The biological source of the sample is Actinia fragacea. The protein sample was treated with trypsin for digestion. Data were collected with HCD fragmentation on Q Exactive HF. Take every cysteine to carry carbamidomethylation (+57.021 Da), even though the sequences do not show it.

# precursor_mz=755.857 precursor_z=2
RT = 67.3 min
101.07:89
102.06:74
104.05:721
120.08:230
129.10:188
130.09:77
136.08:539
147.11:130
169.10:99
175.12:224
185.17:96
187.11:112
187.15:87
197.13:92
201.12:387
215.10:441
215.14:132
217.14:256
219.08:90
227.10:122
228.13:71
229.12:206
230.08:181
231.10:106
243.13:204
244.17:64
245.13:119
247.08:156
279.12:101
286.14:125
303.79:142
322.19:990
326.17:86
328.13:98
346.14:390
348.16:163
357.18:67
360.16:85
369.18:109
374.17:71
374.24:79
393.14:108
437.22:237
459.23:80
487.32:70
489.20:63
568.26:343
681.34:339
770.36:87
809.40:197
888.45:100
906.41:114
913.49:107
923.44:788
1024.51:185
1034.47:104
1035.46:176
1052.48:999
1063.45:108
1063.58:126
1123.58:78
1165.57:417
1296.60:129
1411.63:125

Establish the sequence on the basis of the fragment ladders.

The precursor, m/z 755.857 with charge state 2+, has neutral mass 1509.699 Da.

y series, C-terminal residue first, counted from water plus a proton (19.018):
y1 175.12: +156.10 = R
y2 322.19: +147.07 = F
y3 437.22: +115.03 = D
y4 568.26: +131.04 = M
y5 681.34: +113.08 = L/I
y6 809.40: +128.06 = Q
y7 923.44: +114.04 = N
y8 1052.48: +129.04 = E
y9 1165.57: +113.09 = L/I
y10 1296.60: +131.03 = M
y11 1411.63: +115.03 = D
The whole peptide (MH+) lies 99.08 above the last y ion, matching V

The b series is read from the N-terminus and starts from a proton (1.007):
b2 215.10: +214.09 = a gap, perhaps D + V
b3 346.14: +131.04 = M
b4 459.23: +113.09 = L/I

We match the spectrum to VDMLENQLMDFR, calculated mass 1509.696 Da. Caveat: nothing in these steps tells L from I.

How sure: 99%
Annotation:
175.12	y1 +R
322.19	y2 +F
437.22	y3 +D
568.26	y4 +M
681.34	y5 +L
809.40	y6 +Q
923.44	y7 +N
1052.48	y8 +E
1165.57	y9 +L
1296.60	y10 +M
1411.63	y11 +D
215.10	b2 +VD
346.14	b3 +M
459.23	b4 +L
906.41	y7-NH3
1034.47	y8-H2O
1035.46	y8-NH3
328.13	b3-H2O
187.11	a2
215.14	internal LE-CO
217.14	internal ML-CO
219.08	internal DM-CO
243.13	internal LE
245.13	internal ML
247.08	internal DM
357.18	internal LEN
360.16	internal DML
374.17	internal MLE
489.20	internal DMLE
101.07	immonium Q
102.06	immonium E
104.05	immonium M
120.08	immonium F